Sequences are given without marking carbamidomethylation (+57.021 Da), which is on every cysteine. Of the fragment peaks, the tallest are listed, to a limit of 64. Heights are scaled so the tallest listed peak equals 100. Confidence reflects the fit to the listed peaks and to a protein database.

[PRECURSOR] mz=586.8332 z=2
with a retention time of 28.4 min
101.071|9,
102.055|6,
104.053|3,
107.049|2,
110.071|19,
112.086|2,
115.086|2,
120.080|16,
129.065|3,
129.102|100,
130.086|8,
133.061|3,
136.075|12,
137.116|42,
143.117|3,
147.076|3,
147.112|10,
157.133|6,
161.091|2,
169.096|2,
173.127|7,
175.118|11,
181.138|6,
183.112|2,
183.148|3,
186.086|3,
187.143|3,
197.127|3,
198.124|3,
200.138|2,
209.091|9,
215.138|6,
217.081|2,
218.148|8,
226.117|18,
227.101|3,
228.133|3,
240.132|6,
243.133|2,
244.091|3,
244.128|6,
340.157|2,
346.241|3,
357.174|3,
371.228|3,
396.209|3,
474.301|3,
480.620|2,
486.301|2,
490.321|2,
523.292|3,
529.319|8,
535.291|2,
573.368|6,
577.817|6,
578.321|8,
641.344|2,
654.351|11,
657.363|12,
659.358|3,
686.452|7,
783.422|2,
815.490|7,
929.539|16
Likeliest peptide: DKNELVQKAK
Match probability: 99%
Modifications: none
Molecular formula: C50H89N15O17
Monoisotopic mass: 1171.6561 Da
Matched intensity: 49%
Neutral mass: 1171.652 Da
Stretches of unproven order: none
Fragment annotation:
| m/z | ion |
|---|---|
| 101.071 | immonium Q |
| 102.055 | immonium E |
| 129.102 | y1-H2O+ |
| 130.086 | y1-NH3+ |
| 147.112 | y1+ |
| 200.138 | y2-H2O+ |
| 218.148 | y2+ |
| 226.117 | b2-H2O+ |
| 227.101 | b2-NH3+ |
| 244.128 | b2+ |
| 340.157 | b3-H2O+ |
| 346.241 | y3+ |
| 357.174 | internal NEL |
| 474.301 | y4+ |
| 529.319 | y9++ |
| 573.368 | y5+ |
| 578.321 | prec-NH3++ |
| 686.452 | y6+ |
| 815.490 | y7+ |
| 929.539 | y8+ |

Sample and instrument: The sample analysed here came from Homo sapiens. The study combines limited proteolysis with SILAC to find proteins whose conformation differs between the non-tumorigenic breast epithelial cell line MCF-10A and the breast cancer cell line MCF-7. Lysates from the two labelled cell lines were mixed and digested either with proteinase K then trypsin, or with trypsin alone. MCF-7 versus MCF-7 mixes served as a null control. Recorded for this sample: material: cell lysate; method: SILAC, Q Exactive; silac pair: MCF-10A vs MCF-7. Proteins were subjected to digestion with trypsin. Fragmentation = HCD.